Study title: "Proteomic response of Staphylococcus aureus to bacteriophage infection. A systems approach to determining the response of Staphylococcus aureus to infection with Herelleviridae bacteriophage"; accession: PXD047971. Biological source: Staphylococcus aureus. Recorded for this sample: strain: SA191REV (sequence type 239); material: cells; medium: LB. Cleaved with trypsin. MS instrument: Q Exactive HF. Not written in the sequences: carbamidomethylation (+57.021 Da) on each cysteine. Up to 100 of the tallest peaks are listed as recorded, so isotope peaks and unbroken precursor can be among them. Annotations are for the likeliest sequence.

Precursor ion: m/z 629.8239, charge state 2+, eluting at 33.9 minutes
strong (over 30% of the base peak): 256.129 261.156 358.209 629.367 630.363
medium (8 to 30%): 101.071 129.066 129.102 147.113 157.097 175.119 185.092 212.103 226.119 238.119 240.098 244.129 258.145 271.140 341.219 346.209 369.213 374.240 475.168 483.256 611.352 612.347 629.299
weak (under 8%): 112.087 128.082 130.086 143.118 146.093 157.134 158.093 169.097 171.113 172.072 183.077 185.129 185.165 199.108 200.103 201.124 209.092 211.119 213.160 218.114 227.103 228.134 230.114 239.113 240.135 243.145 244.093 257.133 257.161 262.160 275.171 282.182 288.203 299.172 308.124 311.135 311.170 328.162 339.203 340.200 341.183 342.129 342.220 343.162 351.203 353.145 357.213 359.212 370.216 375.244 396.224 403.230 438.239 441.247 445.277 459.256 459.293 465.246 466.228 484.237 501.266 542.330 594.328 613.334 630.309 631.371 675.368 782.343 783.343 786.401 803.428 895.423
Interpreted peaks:
147.113 y1 +K
275.171 y2 +Q
346.209 y3 +A
459.293 y4 +I
675.368 y6 +TD
803.428 y7 +Q
328.162 b3 +QQA
129.102 y1-H2O
130.086 y1-NH3
257.161 y2-H2O
258.145 y2-NH3
786.401 y7-NH3
239.113 b2-H2O
240.098 b2-NH3
311.135 b3-NH3
782.343 b7-H2O
895.423 b8-H2O
101.071 a1
783.343 b7-H2O iso1
Top candidate: QQAQQTDIAQK
Estimated confidence: very high, 99%
Modified residues: none
Calculated monoisotopic mass: 1257.6313 Da
Error: +1.5 ppm
Share of listed intensity explained: 17%
Cleavages seen: 7 of 10
Residues whose order the peaks leave open: Q1-A3, T6-D7